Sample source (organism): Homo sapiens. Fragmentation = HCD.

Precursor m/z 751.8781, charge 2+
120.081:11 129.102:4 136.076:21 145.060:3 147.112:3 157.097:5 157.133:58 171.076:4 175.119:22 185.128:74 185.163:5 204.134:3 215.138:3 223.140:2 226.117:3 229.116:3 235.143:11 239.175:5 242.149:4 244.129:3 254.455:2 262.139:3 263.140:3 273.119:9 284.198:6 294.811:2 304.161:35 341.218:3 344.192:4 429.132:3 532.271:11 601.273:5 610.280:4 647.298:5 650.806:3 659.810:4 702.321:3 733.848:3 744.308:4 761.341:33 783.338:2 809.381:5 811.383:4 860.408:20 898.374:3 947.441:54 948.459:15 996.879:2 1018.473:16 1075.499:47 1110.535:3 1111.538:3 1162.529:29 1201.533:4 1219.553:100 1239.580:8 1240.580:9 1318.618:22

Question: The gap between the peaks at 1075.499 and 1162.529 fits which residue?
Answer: The interval measures 87.030 and matches serine (S), residue mass 87.032.

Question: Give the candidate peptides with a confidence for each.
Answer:
1) ALVGSGASVNDLDER: almost certain, 99%

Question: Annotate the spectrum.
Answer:
* 1219.553 = y12
* 185.128 = b2
* 157.133 = a2
* 947.441 = y8
* 1075.499 = y10
* 304.161 = y2
* 761.341 = y6
* 1162.529 = y11
* 1318.618 = y13
* 175.119 = y1
* 860.408 = y7
* 1018.473 = y9
* 532.271 = y4
* 273.119 = int. GSGA
* 284.198 = b3
* 601.273 = y12-H2O++
* 647.298 = y5
* 157.097 = int. VG
* 1201.533 = y12-H2O
* 129.102 = int. VG-CO
* 744.308 = y6-NH3
* 610.280 = y12++
* 659.810 = y13++
* 650.806 = y13-H2O++
* 229.116 = int. DL
* 226.117 = int. VGS-H2O
* 341.218 = b4
* 244.129 = int. VGS
* 145.060 = int. GS

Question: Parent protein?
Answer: Serine/threonine-protein phosphatase 6 regulatory ankyrin repeat subunit A (ANKRD28, O15084), residues 456 to 470.

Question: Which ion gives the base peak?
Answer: For m/z 1219.553, the assignment is y12: the last 12 residues (GSGASVNDLDER), charge 1+.